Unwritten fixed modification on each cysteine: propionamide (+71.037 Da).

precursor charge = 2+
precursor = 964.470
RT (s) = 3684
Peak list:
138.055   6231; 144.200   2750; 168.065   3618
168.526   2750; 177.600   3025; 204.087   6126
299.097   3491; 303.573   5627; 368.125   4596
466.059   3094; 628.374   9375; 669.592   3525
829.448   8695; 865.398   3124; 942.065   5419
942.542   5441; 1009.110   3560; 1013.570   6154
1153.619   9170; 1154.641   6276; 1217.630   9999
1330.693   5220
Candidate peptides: {"YGM[Oxidation]TEIGM[Oxidation]ALSNPLTAAR": 0.90}
Mods: oxidation on M3 and oxidation on M8
Elemental formula: C81H134N22O28S2
Matched intensity: 41%
Cleavages seen: 5 of 17
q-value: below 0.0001
From protein: Malonate--CoA ligase ACSF3, mitochondrial (ACSF3, Q58DN7)
Position in protein: 356-373
Species: Bos taurus
Measured neutral mass: 1926.925 Da
Residues the ladder does not order: Y1-M3, T4-I6, G7-M8, A9-L10, S11-N12, P13-R18
Fragment matches:
368.125,b3
628.374,y6
829.448,y8
1013.570,y10
1153.619,y12-CH4SO
1217.630,y12

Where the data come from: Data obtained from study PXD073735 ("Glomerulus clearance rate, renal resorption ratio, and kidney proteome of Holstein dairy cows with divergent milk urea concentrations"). Sample from Bos taurus. Sample conditions: strain: German Holstein; material: kidney cortex and medulla; medium: total mixed ration, 15% crude protein. Peptides were produced with trypsin as the protease. Measured on Q Exactive HF.